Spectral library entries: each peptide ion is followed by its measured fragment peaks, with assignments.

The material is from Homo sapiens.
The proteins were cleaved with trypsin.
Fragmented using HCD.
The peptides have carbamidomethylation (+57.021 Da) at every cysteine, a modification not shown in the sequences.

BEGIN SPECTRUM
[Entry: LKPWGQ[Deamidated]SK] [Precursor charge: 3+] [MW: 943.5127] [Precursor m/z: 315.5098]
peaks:
115.087   9
129.102   100 <y1-H2O>
130.065   16
130.086   15 <y1-NH3>
147.112   36 <y1>
159.091   9 <immonium W>
170.060   10
214.117   23
216.134   13 <y2-H2O>
226.154   5
234.144   48 <y2>
256.002   19
256.143   14
258.180   7
274.013   25
284.008   92
284.139   16
286.014   14
297.030   5
299.061   14
309.180   4
317.217   45
345.177   9 <y3-H2O>
352.174   20 <y6++>
407.216   4 <y7-H2O++>
407.710   13 <y7-NH3++>
412.233   8 <int(KPW)>
415.726   5
416.221   35 <y7++>
416.286   83
419.225   4
420.206   30 <y4>
442.273   4
470.202   9 <int(PWGQ[Deamidated])>
515.353   18
598.297   15
606.289   20 <y5>
685.331   9 <y6-H2O>
702.352   8
703.339   49 <y6>
END SPECTRUM
Match confidence: 99%